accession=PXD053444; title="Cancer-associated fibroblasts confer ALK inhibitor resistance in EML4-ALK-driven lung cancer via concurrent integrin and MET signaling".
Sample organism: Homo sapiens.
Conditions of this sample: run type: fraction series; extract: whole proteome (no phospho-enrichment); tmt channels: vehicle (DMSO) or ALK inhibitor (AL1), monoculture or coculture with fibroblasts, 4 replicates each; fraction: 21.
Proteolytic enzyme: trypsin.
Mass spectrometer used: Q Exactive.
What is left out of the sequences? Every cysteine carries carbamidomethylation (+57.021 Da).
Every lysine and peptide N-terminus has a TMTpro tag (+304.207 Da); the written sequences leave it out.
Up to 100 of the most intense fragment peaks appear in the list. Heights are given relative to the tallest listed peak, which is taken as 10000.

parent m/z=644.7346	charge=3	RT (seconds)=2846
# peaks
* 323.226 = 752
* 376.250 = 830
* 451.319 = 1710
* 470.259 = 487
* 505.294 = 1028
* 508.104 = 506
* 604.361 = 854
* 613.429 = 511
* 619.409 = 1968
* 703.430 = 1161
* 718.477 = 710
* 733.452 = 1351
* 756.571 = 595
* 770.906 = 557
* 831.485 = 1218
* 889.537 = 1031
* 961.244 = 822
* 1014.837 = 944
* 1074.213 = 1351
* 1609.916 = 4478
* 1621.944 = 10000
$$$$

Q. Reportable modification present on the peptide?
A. No modifications to list.

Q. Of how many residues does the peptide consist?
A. It contains 12 residues.

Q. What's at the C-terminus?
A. K, that is, lysine.

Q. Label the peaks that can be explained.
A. 451.319 (y1+ +K) | 619.409 (y3+ +PA) | 733.452 (y4+ +N) | 376.250 (b1+ +A) | 505.294 (b2+ +E) | 604.361 (b3+ +V) | 703.430 (b4+ +V) | 831.485 (b5+ +Q)

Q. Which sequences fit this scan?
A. AEVVQVIRNPAK
Match confidence: 99%

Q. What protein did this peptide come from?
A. Coiled-coil domain-containing protein 86 (CCDC86, Q9H6F5), residues 316 to 327.

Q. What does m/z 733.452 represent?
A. The peak at m/z 733.452 comes from y4+, that is, the last 4 residues (NPAK), charge 1+.